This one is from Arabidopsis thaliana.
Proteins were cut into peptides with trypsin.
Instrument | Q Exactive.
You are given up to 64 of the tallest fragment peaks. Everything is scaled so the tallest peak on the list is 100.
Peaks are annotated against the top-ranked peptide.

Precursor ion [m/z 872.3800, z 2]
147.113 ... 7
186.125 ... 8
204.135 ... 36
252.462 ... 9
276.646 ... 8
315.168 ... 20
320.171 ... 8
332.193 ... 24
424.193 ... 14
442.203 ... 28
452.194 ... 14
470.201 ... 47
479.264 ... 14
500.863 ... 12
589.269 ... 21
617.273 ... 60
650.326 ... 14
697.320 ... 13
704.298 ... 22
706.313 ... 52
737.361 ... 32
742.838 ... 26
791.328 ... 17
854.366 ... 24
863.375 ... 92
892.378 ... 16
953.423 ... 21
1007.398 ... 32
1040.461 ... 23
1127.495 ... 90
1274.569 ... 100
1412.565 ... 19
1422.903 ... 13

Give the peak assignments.
147.113 [y1]; 186.125 [y2-H2O]; 204.135 [y2]; 315.168 [y3-NH3]; 332.193 [y3]; 442.203 [a5]; 452.194 [b5-H2O]; 470.201 [b5]; 479.264 [y4]; 589.269 [a6]; 617.273 [b6]; 650.326 [y6]; 697.320 [y13-H2O 2+]; 704.298 [b7]; 706.313 [y13 2+]; 737.361 [y7]; 791.328 [b8]; 863.375 [precursor-H2O 2+]; 892.378 [b9]; 953.423 [y9]; 1007.398 [b10]; 1040.461 [y10]; 1127.495 [y11]; 1274.569 [y12]; 1412.565 [b14]

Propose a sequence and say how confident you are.
SGSTHFSSTDSGNFQGK (firm, 99%)

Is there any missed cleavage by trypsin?
There are none.